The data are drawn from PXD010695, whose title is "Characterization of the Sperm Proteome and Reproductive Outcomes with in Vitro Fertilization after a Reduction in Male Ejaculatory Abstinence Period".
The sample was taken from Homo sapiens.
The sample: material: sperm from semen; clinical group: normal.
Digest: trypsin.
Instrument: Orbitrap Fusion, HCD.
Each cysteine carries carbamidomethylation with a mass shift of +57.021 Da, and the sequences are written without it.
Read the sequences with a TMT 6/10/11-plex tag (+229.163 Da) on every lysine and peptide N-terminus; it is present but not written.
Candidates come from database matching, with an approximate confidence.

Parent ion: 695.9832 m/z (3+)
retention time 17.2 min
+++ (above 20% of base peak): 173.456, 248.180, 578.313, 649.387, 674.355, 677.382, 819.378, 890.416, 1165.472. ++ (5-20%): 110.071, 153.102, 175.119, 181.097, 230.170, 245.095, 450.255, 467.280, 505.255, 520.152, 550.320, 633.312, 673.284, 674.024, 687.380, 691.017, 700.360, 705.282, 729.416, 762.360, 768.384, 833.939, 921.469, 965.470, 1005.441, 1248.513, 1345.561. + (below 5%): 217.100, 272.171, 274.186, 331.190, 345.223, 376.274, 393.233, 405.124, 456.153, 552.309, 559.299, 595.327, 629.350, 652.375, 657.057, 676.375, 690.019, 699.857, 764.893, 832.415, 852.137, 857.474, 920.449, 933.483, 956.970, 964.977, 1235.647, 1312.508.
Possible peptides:
1. YGQVPM(+15.99)CDAGEQCAVR, 99%
Modified residues: oxidation on M6
Molecular formula: C82[13C]4H137N24[15N]O29S3
Calculated monoisotopic mass: 2084.9281 Da
Mass error: -0.1 ppm
Matched intensity: 69%
Bond coverage: 15 of 15
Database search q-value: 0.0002
Source protein: Cocaine- and amphetamine-regulated transcript protein (CARTPT, Q16568)
Location: 76-91
Order taken from the database: none
What each peak is: 677.382 = b_4, 578.313 = b_3, 819.378 = y_7, 890.416 = y_8, 649.387 = a_4, 1165.472 = y_10, 245.095 = internal PM(+15.99), 1005.441 = y_9, 175.119 = y_1, 705.282 = y_12(2+), 520.152 = internal PM(+15.99)CD, 230.170 = cleaved tag, 550.320 = a_3, 633.312 = y_5, 673.284 = y_12-CH4SO(2+), 762.360 = y_6, 921.469 = b_6, 1248.513 = y_11-CH4SO, 1345.561 = y_12-CH4SO, 450.255 = b_2, 505.255 = y_4, 1312.508 = y_11, 345.223 = y_3, 274.186 = y_2, 393.233 = b_1, 405.124 = internal PM(+15.99)C, 217.100 = internal PM(+15.99)-CO, 857.474 = b_6-CH4SO